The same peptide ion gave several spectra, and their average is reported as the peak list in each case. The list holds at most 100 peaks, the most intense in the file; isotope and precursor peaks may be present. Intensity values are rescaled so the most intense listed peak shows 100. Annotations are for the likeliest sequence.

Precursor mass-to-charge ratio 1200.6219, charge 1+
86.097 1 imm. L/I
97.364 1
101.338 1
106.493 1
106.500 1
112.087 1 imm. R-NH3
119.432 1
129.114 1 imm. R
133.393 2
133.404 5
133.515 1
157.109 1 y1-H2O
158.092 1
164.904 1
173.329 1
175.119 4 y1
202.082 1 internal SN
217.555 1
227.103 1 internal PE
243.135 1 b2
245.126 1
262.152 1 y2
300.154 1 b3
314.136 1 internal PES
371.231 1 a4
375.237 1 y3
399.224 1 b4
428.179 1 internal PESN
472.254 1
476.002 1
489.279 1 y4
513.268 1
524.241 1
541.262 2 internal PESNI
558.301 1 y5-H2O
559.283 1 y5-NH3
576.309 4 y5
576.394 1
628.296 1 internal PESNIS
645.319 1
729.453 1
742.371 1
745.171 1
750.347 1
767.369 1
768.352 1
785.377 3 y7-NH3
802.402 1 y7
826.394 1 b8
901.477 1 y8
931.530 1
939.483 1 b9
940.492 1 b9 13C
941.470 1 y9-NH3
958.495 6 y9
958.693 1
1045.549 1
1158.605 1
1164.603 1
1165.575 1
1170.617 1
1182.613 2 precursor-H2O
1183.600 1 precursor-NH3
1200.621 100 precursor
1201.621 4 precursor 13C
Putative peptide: IEGVPESNISR [99%]
Mods: none
Elemental formula: C50H85N15O19
Theoretical neutral mass: 1199.6146 Da
Share of listed intensity explained: 91%
Protein: Periplasmic oligopeptide-binding protein OppA (oppA, P23843)
Species: Escherichia coli
Order not shown by the fragments: I1-E2, P5-E6

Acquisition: Sampled organism(s): Escherichia coli. MS/MS fragmentation: HCD.